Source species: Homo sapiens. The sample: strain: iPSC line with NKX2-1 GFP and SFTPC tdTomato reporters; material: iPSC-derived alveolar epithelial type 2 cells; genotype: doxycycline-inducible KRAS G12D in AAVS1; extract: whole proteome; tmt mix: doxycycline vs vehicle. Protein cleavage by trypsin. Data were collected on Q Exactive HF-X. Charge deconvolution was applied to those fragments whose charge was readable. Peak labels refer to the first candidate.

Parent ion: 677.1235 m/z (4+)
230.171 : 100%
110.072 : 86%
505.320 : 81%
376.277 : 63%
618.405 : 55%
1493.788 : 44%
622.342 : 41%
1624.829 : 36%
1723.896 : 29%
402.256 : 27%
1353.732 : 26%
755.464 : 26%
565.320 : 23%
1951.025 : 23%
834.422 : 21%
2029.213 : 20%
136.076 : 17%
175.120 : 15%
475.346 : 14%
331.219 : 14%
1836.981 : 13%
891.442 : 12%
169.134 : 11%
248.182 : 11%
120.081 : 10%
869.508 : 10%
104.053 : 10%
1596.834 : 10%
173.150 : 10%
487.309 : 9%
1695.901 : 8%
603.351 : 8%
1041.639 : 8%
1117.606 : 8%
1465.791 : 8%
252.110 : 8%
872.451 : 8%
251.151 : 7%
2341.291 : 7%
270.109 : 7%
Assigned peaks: imm. M 104.053; imm. H 110.072; imm. Y 136.076; intact tag 230.171; internal HL 251.151; internal NH 252.110; internal GPN(+0.98) 270.109; b1 331.219; y1 376.277; b2 402.256; y2-H2O 487.309; y2 505.320; b3 565.320; internal MNK(+229.16) 603.351; y3 618.405; b4 622.342; y4 755.464; b6 834.422; y5 869.508; internal PN(+0.98)GMNK(+229.16) 872.451; b7 891.442; a10 1465.791; b10 1493.788; a11 1596.834; b11 1624.829; a12 1695.901; b12 1723.896; b13 1836.981; b14 1951.025
Putative peptide: (+229.16)-TAYGPN(+0.98)GMNK(+229.16)MVINHLEK(+229.16) (firm)
Theoretical neutral mass: 2704.4649 Da
Mass error: -0.0 ppm
Backbone bonds with an ion: 14 of 17
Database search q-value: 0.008
Protein: T-complex protein 1 subunit theta (CCT8, P50990)
Position in protein: 45-62
Species: Homo sapiens
Observed mass: 2704.465 Da
Residues the ladder does not order: P5-N6, M8-K10